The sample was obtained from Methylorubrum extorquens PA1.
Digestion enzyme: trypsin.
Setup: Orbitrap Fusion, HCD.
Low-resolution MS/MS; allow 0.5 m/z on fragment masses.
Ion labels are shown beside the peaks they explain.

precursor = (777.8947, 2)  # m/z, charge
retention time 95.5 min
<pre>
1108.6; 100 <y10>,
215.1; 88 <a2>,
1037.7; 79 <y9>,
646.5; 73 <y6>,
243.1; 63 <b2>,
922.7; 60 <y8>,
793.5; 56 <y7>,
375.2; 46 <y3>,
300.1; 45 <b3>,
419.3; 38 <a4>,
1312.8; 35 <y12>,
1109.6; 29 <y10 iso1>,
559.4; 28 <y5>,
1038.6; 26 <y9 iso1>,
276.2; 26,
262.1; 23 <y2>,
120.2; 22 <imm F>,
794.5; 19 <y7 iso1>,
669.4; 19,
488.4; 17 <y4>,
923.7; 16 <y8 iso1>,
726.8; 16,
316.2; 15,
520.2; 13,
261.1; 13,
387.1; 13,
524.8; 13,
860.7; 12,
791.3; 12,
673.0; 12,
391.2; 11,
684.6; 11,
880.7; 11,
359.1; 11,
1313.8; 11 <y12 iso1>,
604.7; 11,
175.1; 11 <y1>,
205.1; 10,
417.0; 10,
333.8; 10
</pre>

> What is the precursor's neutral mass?
1553.775 Da, which is the difference m/z − 1.00728 multiplied by 2.

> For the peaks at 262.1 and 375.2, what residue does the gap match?
The separation is 113.1, consistent with leucine or isoleucine (L/I) at residue mass 113.1.

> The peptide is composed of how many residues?
It contains 14 residues.

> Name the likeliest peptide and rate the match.
1. LEGFADEFSAILSR (0.99)

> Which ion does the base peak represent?
For m/z 1108.6, the assignment is y10: the last 10 residues (ADEFSAILSR), charge 1+.

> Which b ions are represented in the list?
b2 and b3.

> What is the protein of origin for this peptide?
Tol-Pal system protein TolQ (tolQ, A0AAX3WGP1), residues 215 to 228.

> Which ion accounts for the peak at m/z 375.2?
The peak at m/z 375.2 comes from y3, that is, the last 3 residues (LSR), charge 1+.